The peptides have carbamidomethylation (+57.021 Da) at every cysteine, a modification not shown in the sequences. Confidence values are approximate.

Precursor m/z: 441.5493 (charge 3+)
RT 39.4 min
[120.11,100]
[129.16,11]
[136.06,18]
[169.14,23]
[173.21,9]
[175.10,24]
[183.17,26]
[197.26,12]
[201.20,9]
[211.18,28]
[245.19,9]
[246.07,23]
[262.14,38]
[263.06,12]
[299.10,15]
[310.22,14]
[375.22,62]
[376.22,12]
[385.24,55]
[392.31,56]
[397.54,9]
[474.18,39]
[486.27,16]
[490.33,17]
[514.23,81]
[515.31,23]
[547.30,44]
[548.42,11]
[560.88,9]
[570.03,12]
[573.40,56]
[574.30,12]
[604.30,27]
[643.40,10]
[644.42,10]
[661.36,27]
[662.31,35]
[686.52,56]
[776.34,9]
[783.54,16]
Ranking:
1. RLDEFDGDISR, probability 99%
PTMs: none
Monoisotopic mass: 1321.6262 Da
Error: -0.1 ppm
Explained intensity: 54%
Bonds covered: 9 of 10
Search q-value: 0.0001
Source protein: PrkA family serine protein kinase (BK022_07615, A0A1S1P685)
Protein positions: 189-199
Organism: Methylorubrum extorquens
Residues the ladder does not order: R1-L2
Fragment ions: 120.11 is imm. F | 514.23 is b4 | 375.22 is y3 | 385.24 is b3 | 547.30 is y5 | 262.14 is y2 | 662.31 is y6 | 661.36 is b5 | 175.10 is y1 | 515.31 is b4+i | 136.06 is b2^2 | 490.33 is y4 | 486.27 is a4 | 376.22 is y3+i | 129.16 is a1 | 548.42 is y5+i | 776.34 is b6

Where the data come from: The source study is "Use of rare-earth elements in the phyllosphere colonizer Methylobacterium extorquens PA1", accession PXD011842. organism=Methylorubrum extorquens PA1. Conditions of this sample: strain: PA1; material: bacterial cells. Protein digestion was performed with trypsin. For these measurements the instrument was Orbitrap Fusion and fragmentation was done by HCD. The fragment scans are low resolution (about ±0.5 m/z).